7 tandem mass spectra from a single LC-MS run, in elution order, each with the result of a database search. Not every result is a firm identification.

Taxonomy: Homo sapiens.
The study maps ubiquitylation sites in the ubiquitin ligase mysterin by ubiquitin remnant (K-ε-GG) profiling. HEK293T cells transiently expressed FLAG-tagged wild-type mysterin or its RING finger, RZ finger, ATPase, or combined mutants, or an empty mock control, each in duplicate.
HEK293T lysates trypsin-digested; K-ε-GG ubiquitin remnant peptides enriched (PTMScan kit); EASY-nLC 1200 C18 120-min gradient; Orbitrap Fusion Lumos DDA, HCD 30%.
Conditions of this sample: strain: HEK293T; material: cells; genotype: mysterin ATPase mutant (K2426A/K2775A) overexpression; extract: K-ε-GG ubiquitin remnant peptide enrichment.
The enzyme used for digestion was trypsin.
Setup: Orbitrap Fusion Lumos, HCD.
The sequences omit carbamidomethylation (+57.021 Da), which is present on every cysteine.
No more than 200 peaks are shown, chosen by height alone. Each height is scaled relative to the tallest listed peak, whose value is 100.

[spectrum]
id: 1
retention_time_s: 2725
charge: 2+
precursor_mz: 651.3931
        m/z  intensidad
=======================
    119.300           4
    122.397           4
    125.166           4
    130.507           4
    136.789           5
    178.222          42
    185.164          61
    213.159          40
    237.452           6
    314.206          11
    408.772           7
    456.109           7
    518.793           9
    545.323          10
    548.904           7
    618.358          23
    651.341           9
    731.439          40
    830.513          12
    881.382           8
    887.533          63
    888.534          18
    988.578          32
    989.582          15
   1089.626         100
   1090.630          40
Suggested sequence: LVTTGVLK(gg)QTK [0.85]; else LVTTGVLKQTK(gg) [0.15]
Modified residues: a diglycine remnant of ubiquitin on K8 | Error: +0.2 ppm | Share of listed intensity explained: 80% | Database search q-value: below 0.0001
Fragment ions (first sequence): 185.164 [a2+] | 213.159 [b2+] | 314.206 [b3+] | 545.323 [y9++] | 618.358 [y4+] | 731.439 [y5+] | 830.513 [y6+] | 887.533 [y7+] | 888.534 [y7+ isotope] | 988.578 [y8+] | 989.582 [y8+ isotope] | 1089.626 [y9+] | 1090.630 [y9+ isotope]

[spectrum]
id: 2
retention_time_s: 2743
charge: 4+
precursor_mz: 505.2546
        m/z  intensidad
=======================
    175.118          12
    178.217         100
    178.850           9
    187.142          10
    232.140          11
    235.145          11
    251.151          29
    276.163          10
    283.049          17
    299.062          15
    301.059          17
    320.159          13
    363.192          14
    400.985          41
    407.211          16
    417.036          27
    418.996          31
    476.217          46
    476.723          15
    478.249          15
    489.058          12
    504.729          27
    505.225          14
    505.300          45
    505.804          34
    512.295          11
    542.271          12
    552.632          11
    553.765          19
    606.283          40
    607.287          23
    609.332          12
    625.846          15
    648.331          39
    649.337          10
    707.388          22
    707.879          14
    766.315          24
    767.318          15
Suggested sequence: HLYQIEKPCK(gg)EAMTR [0.85]; else HLYQIEK(gg)PCKEAMTR [0.15]
Modified residues: a diglycine remnant of ubiquitin on K10 | Error: +1.0 ppm | Share of listed intensity explained: 13% | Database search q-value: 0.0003
Fragment ions (first sequence): 175.118 [y1+] | 251.151 [b2+] | 276.163 [y2+] | 407.211 [y3+] | 478.249 [y4+] | 542.271 [b4+] | 553.765 [y8++]

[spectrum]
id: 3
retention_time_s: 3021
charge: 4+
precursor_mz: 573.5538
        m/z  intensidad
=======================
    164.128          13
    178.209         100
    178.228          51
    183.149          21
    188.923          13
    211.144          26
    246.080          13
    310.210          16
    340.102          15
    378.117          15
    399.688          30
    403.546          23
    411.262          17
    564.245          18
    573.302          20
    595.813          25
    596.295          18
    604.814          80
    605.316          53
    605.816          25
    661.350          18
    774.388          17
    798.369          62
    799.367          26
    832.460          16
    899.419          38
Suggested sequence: TK(gg)GPDAASKLPLVTPHTQCR [0.55]; else TKGPDAASK(gg)LPLVTPHTQCR [0.30]
Fragment ions (first sequence): 183.149 [int LP-CO] | 211.144 [int LP] | 310.210 [int PLV] | 399.688 [y6++] | 403.546 [y10+++] | 411.262 [int PLVT] | 595.813 [y10-H2O++] | 596.295 [y10-NH3++] | 604.814 [y10++] | 605.316 [y10++ isotope] | 605.816 [y10++ 2nd isotope] | 661.350 [y11++] | 798.369 [y6+] | 799.367 [y6+ isotope] | 899.419 [y7+]

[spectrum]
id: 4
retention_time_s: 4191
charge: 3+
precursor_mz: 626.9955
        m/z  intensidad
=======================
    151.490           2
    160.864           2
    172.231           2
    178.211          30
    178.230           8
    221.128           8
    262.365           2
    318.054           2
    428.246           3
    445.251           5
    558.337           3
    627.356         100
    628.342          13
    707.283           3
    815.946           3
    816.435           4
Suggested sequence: TFGPVYEGK(gg)DLIAQAR [0.60]
Fragment ions: 221.128 [a2+] | 445.251 [y4+] | 558.337 [y5+] | 815.946 [y14++]

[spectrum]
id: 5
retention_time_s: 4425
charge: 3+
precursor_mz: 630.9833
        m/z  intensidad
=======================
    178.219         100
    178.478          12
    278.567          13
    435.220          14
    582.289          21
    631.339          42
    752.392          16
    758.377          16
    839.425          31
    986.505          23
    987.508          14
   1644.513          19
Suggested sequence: VK(gg)NSQSFFSGLFGGSSK [0.90]
Modified residues: a diglycine remnant of ubiquitin on K2 | Error: +0.5 ppm | Share of listed intensity explained: 42% | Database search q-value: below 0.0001
Fragment ions: 435.220 [y5+] | 582.289 [y6+] | 752.392 [y8+] | 758.377 [b6+] | 839.425 [y9+] | 986.505 [y10+] | 987.508 [y10+ isotope]

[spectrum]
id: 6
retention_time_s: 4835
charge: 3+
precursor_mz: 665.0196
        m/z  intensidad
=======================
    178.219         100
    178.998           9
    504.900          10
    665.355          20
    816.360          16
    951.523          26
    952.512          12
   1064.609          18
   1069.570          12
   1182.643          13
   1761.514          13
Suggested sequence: INEAVECLLSLK(gg)AQYK [0.55]; else INEAVECLLSLKAQYK(gg) [0.05]
Fragment ions (first sequence): 816.360 [b7+] | 951.523 [y7+] | 1064.609 [y8+]

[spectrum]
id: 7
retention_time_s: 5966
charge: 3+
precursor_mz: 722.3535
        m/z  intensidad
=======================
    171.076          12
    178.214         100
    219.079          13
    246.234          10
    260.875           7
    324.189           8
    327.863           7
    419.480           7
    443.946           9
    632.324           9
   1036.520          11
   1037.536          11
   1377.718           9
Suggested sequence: DMIDLEANFEK(gg)IENELK [0.55]
Fragment ions: 219.079 [a2+] | 632.324 [y5+] | 1377.718 [y10+]